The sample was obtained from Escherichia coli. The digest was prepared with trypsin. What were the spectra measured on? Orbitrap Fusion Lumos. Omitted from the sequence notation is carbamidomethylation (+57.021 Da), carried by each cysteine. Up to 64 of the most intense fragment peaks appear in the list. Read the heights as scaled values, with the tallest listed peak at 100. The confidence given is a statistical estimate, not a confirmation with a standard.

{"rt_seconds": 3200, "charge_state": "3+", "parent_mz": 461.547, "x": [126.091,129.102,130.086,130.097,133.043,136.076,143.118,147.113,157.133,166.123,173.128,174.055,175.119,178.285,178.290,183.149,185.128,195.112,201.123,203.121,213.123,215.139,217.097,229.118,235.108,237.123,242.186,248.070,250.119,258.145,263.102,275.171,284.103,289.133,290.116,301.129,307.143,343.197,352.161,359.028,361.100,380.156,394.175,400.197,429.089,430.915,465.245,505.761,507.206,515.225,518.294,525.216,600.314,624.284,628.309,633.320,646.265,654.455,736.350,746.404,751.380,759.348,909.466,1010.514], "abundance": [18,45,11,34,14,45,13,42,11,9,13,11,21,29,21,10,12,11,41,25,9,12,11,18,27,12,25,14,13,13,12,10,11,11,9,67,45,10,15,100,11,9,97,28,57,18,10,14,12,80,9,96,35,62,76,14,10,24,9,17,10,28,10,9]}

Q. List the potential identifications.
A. YHVDIMVMSCK
Assignment confidence: 0.99

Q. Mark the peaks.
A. 129.10: y1-H2O, 130.09: y1-NH3, 133.04: imm C(cam), 136.08: imm Y, 147.11: y1, 201.12: int DI-CO, 229.12: int DI, 248.07: int SC, 289.13: y2-H2O, 290.12: y2-NH3, 301.13: b2, 307.14: y2, 352.16: int HVD, 394.18: y3, 400.20: b3, 465.25: int HVDI, 507.21: y4-H2O, 515.23: b4, 525.22: y4, 600.31: a5, 624.28: y5, 628.31: b5, 759.35: b6

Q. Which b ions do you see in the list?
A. b2, b3, b4, b5 and b6.